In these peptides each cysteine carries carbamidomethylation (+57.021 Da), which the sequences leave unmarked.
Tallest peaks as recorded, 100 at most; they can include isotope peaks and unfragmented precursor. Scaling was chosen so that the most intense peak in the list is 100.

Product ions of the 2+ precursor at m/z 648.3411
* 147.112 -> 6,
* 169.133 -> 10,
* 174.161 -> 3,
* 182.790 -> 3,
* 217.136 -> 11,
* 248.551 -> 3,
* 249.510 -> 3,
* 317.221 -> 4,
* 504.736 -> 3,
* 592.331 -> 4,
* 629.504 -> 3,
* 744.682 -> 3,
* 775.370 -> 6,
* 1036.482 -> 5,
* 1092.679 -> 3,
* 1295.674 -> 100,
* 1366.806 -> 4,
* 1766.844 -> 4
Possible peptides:
1) NREIFDGFGLK, 0.90
PTMs: none
Explained intensity: 68%
Cleavages seen: 4 of 10
Fragment ions:
| m/z | ion |
|---|---|
| 147.112 | y1 +K |
| 317.221 | y3 +GL |
| 775.370 | b6 |
| 1036.482 | b9 +GFG |
| 1295.674 | p |

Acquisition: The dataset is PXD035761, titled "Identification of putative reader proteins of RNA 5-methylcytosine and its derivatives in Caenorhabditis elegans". This sample is of Caenorhabditis elegans origin. Sample conditions: material: whole worm lysate, RNA bait pulldown; time: gravid adult; medium: NGM plates with E. coli HB101. The peptides come from proteins digested with trypsin. Note that the instrument was Q Exactive. Processing: isotope clusters collapsed and converted to charge 1; other peaks left as measured.